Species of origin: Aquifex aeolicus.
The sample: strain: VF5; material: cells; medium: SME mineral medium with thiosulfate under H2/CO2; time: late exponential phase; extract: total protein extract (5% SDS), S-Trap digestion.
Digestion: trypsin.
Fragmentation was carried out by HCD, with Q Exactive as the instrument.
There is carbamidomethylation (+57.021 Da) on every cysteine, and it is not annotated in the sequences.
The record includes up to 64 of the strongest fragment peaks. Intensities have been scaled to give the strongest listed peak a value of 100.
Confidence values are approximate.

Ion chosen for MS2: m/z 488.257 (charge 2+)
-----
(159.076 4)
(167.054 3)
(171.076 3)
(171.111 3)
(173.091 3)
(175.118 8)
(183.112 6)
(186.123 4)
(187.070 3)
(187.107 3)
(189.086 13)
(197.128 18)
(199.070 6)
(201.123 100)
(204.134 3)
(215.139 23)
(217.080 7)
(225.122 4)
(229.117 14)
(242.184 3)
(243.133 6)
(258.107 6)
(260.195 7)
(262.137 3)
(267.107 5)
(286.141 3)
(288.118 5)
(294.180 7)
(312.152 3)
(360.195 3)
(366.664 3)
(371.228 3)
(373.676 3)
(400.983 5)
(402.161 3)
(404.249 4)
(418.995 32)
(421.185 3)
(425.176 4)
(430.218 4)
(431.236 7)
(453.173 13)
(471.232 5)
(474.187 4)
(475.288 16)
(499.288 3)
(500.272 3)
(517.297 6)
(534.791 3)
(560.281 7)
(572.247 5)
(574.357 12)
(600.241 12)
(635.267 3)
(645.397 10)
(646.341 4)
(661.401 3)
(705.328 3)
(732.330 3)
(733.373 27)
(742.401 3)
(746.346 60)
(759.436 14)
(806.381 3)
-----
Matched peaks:
- 260.195: y2 +LK
- 404.249: y4 +SG
- 475.288: y5 +A
- 574.357: y6 +V
- 645.397: y7 +A
- 759.436: y8 +N
- 217.080: b2 +DT
- 402.161: b4 +NA
- 242.184: y2-H2O
- 742.401: y8-NH3
- 199.070: b2-H2O
- 189.086: a2
Candidate sequences:
1. DTNAVASGLK (99%)
Elemental formula: C40H70N12O16
Calculated mass: 974.5033 Da
Explained intensity: 17%
Backbone bonds with an ion: 6 of 9
Protein: Ferredoxin oxidoreductase beta subunit (forB2, O67230)
Protein positions: 100-109
Precursor neutral mass: 974.499 Da
Order not shown by the fragments: D1-T2, S7-G8, L9-K10